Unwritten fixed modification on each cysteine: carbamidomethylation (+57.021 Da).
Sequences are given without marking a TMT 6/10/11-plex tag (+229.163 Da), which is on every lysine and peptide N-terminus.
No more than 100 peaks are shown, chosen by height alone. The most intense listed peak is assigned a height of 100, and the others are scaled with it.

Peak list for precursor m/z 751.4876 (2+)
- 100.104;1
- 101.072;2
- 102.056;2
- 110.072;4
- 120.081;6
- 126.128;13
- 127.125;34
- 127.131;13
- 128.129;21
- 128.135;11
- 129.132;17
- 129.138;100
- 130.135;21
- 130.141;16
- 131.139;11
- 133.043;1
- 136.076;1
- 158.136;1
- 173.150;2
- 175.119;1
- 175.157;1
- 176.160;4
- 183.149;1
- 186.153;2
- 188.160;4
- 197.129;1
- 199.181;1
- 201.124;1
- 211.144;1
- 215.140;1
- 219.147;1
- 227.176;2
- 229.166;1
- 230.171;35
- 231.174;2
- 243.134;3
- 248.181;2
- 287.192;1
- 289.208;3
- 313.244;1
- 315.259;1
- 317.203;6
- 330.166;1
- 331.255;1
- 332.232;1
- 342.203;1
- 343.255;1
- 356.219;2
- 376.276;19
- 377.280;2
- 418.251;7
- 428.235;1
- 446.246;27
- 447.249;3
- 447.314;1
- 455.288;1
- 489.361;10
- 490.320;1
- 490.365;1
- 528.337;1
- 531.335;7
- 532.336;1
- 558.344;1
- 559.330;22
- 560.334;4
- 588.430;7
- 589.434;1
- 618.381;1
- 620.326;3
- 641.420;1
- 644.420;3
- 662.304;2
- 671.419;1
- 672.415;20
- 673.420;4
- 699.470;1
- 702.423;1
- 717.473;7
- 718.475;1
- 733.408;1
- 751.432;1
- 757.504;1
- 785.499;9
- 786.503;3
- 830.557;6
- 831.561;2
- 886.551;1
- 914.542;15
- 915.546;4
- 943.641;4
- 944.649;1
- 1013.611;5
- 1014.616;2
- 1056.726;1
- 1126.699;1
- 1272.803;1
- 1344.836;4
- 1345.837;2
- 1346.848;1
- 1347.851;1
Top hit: SEIIIEVLK - high
Modified residues: only the fixed ones
Formula: C64[13C]8H126N12[15N]2O19
Theoretical neutral mass: 1500.9533 Da
Error: +4.9 ppm
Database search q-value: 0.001
Protein: Myoglobin (Mb, P04247)
Protein positions: 109-117
Taxon: Mus musculus
Neutral mass: 1500.961 Da
Stretches of unproven order: none
Peak assignments:
376.28 → y1
489.36 → y2
588.43 → y3
717.47 → y4
830.56 → y5
943.64 → y6
1056.73 → y7
317.20 → b1
446.25 → b2
559.33 → b3
672.42 → b4
785.50 → b5
914.54 → b6
1013.61 → b7
1126.70 → b8
428.24 → b2-H2O
289.21 → a1
418.25 → a2
531.34 → a3
644.42 → a4
757.50 → a5
886.55 → a6
199.18 → internal II-CO
215.14 → internal EI-CO
227.18 → internal II
243.13 → internal EI
342.20 → internal IEV
356.22 → internal EII
455.29 → internal IIEV
102.06 → imm E
230.17 → tag ion
126.13 → tag reporter
127.13 → tag reporter
127.13 → tag reporter
128.13 → tag reporter
128.14 → tag reporter
129.13 → tag reporter
129.14 → tag reporter
130.14 → tag reporter
130.14 → tag reporter
131.14 → tag reporter
231.17 → tag ion isotope
377.28 → y1 isotope
447.25 → b2 isotope
490.37 → y2 isotope
532.34 → a3 isotope
560.33 → b3 isotope
589.43 → y3 isotope
673.42 → b4 isotope
718.48 → y4 isotope
786.50 → b5 isotope
831.56 → y5 isotope
915.55 → b6 isotope
944.65 → y6 isotope
1014.62 → b7 isotope

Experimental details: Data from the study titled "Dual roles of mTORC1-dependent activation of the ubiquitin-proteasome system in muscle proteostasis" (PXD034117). Organism(s): Mus musculus. Conditions of this sample: material: skeletal muscle. Cleaved with trypsin. Note that the instrument was Q Exactive HF.